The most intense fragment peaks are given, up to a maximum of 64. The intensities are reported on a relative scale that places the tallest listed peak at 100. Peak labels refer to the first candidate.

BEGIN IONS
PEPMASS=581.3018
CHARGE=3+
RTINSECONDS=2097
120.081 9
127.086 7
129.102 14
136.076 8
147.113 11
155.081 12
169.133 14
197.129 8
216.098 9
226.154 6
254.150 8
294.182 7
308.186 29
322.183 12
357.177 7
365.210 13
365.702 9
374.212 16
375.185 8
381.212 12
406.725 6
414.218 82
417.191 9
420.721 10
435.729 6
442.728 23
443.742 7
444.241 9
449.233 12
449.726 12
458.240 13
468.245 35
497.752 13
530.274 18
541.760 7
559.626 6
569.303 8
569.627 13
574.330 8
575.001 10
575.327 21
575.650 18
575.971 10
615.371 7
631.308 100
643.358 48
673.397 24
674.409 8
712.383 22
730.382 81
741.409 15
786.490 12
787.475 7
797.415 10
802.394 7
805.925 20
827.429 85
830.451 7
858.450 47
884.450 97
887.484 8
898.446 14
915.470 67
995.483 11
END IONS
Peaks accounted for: 147.113 y1+ +K; 294.182 y2+ +F; 381.212 y3+ +S; 468.245 y4+ +S; 631.308 y5+ +Y; 827.429 y7+ +PV; 414.218 y7++; 884.450 y8+ +G; 442.728 y8++; 741.409 y13++; 805.925 y14++ +E; 417.191 b3+ +MER; 530.274 b4+ +I; 643.358 b5+ +L; 322.183 b5++; 365.702 b6++ +S; 858.450 b7+ +Q; 915.470 b8+ +G; 458.240 b8++; 129.102 y1-H2O+; 357.177 y6-NH3++; 541.760 y10-NH3++; 797.415 y14-NH3++; 712.383 b6-H2O+; 420.721 b7-H2O++; 898.446 b8-NH3+; 449.233 b8-H2O++; 449.726 b8-NH3++; 830.451 a7+; 127.086 GP-CO internal; 155.081 GP internal; 169.133 PV-CO internal; 197.129 PV internal; 216.098 SQ internal; 254.150 GPV internal; 120.081 immonium F; 136.076 immonium Y
First choice: MERILSQGPVYSSFK
Estimated confidence: very high
Close rivals: none
PTMs: none; Molecular formula: C78H124N20O23S; Calculated monoisotopic mass: 1740.8869 Da; Precursor mass error: -1.9 ppm; Share of listed intensity explained: 71%; Precursor neutral mass: 1740.884 Da

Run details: Sample conditions: run type: standard. These are HCD spectra. Source: synthetic peptides.